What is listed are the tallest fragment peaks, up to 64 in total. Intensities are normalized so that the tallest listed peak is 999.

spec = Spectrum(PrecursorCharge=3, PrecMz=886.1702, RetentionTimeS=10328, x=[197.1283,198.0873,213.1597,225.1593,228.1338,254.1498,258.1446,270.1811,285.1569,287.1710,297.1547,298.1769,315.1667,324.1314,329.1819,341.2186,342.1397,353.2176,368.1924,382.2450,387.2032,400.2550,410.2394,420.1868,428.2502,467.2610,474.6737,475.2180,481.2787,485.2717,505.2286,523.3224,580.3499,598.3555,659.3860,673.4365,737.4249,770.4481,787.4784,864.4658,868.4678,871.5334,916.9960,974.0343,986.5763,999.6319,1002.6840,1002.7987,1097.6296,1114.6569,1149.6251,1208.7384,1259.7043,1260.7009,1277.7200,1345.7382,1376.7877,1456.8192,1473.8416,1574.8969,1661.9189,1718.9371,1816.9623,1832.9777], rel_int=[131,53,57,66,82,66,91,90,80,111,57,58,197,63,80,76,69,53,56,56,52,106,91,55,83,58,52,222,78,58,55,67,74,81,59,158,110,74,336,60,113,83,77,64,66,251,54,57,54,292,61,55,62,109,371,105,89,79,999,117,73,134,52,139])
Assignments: 1473.84 [y13], 1277.72 [y11], 787.48 [y7], 1114.66 [y10], 999.63 [y9], 475.22 [internal PVYD], 315.17 [internal GTGV], 673.44 [y6], 1832.98 [y17], 1718.94 [y16], 197.13 [internal PV], 1574.90 [y14], 737.42 [y13 2+], 1260.70 [y11-NH3], 258.14 [internal TGV], 270.18 [internal VIG], 1376.79 [y12], 228.13 [internal LN], 598.36 [b7], 329.18 [internal IGTG], 285.16 [internal LNG], 1456.82 [y13-NH3], 481.28 [b6-H2O], 917.00 [y17 2+], 341.22 [b4], 580.35 [b7-H2O], 770.45 [y7-NH3], 1661.92 [y15], 1259.70 [y11-H2O], 298.18 [internal TPV], 213.16 [internal VI], 1097.63 [y10-NH3]
ID: AVIGTGVILNGSTPVYDLVNGTVLRK - firm, 99%
Mods: none
Precursor error: -2.7 ppm
Cleavages seen: 13 of 25
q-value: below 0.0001
Taxon: Chlorobaculum tepidum
Order not fixed by the main ion series: A1-G4, T5-V7, L18-V19, G21-K26

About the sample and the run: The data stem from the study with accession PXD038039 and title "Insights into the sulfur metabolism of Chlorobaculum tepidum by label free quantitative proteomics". Biological source: Chlorobaculum tepidum TLS. The sample: material: whole cell lysate; time: 40 hours post incubation. Protease used: trypsin. The fragments were produced by HCD.